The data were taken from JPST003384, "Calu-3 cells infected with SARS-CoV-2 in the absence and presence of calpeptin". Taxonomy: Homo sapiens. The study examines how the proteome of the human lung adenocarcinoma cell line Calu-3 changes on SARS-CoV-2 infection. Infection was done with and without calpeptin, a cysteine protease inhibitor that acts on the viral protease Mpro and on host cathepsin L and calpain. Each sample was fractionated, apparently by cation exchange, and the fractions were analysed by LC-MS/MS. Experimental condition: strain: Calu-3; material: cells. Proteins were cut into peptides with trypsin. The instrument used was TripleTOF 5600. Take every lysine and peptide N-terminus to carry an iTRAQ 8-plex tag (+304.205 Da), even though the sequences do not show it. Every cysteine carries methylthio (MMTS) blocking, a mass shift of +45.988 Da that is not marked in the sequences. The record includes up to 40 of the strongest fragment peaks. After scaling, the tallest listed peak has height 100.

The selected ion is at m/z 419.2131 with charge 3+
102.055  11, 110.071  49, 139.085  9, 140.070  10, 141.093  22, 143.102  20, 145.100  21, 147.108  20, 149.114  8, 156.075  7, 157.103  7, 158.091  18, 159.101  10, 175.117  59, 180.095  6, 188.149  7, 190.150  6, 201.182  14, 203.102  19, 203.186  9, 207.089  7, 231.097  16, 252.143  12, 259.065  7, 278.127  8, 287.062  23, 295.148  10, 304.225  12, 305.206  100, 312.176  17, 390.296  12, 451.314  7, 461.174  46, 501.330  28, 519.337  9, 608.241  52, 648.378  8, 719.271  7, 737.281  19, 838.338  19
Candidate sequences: {"ITEFCHR": "99%"}
Chemical formula: C47[13C]7H86N15[15N]O14S2 | Error: +1.5 ppm | Share of listed intensity explained: 57% | Cleavages seen: 6 of 6 | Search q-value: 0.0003 | From protein: Protein disulfide-isomerase (P4HB, P07237) | Position in protein: 339-345 | Organism: Homo sapiens | Observed mass: 1254.617 Da
Annotated peaks: 175.117 y1 +R, 312.176 y2 +H, 461.174 y3 +C, 608.241 y4 +F, 737.281 y5 +E, 838.338 y6 +T, 519.337 b2 +IT, 648.378 b3 +E, 158.091 y1-NH3, 295.148 y2-NH3, 719.271 y5-H2O, 501.330 b2-H2O, 390.296 a1, 203.102 internal-TE-CO, 231.097 internal-TE, 259.065 internal-CH-CO, 287.062 internal-CH, 102.055 Imm-E, 110.071 Imm-H